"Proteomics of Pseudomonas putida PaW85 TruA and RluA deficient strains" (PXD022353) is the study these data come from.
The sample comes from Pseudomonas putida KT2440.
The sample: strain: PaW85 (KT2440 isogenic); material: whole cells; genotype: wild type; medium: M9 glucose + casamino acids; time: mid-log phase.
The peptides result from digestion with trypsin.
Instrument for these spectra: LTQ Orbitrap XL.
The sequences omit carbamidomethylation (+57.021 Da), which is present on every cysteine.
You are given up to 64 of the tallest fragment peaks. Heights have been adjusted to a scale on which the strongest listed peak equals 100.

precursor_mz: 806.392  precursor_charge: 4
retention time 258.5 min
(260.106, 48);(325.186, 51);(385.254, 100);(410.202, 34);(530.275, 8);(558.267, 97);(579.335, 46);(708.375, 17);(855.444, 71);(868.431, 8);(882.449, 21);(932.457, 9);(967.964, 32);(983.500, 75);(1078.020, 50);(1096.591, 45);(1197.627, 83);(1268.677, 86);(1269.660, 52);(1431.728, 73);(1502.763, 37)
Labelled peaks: 260.106 -> b2; 325.186 -> internal PIN; 385.254 -> y3; 530.275 -> a6; 558.267 -> b6; 579.335 -> y5; 708.375 -> y6; 855.444 -> y7; 882.449 -> b9; 932.457 -> y16++; 967.964 -> y17++; 983.500 -> y8; 1078.020 -> y19++; 1096.591 -> y9; 1197.627 -> y10; 1268.677 -> y11; 1431.728 -> y12; 1502.763 -> y13
Best match: MQAGGLPINWGYAETMAYATLQFEGHPIR (confidence 99%)
PTMs: none
Molecular formula: C146H216N38O41S2
Monoisotopic mass: 3221.5427 Da
From protein: 2-oxoglutarate dehydrogenase E1 component (sucA, Q88FA9)
Protein's organism: Pseudomonas putida
Order not fixed by the main ion series: M1-Q2, A3-L6, P7-N9, G11-Y12, E14-M16, G25-H26, P27-R29